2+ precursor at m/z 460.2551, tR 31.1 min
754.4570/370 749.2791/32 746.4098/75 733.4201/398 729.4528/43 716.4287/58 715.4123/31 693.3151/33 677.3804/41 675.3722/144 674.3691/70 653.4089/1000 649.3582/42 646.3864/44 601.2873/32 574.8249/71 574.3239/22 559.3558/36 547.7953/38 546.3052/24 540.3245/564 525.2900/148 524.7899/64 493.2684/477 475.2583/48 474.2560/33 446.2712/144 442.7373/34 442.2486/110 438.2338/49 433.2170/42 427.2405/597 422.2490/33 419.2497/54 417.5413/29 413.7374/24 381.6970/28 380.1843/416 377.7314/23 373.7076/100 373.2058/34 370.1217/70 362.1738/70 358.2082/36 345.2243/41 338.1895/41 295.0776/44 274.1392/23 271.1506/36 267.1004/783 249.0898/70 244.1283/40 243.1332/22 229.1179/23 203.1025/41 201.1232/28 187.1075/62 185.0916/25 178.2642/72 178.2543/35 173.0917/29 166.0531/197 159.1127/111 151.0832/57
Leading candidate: NRGVIITM(+15.99) (0.99)
Elemental formula: C38H70N12O12S
Monoisotopic mass: 918.4957 Da
Error: -0.0 ppm
Explained intensity: 62%
Bonds covered: 5 of 7
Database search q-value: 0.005
Peak assignments: 166.0531 (y1), 203.1025 (y2-CH4SO), 249.0898 (y2-H2O), 267.1004 (y2), 271.1506 (b2), 362.1738 (y3-H2O), 377.7314 (b7(2+)), 380.1843 (y3), 427.2405 (b4), 475.2583 (y4-H2O), 493.2684 (y4), 540.3245 (b5), 574.3239 (y5-H2O), 649.3582 (y6), 653.4089 (b6), 754.4570 (b7)

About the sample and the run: Sample species: Homo sapiens. Experimental condition: material: brain tumor tissue; clinical group: medulloblastoma; extract: HLA class I immunoprecipitation (W6/32). Note that the peptides were measured with no protease digestion. Acquired on Orbitrap Fusion Lumos with CID.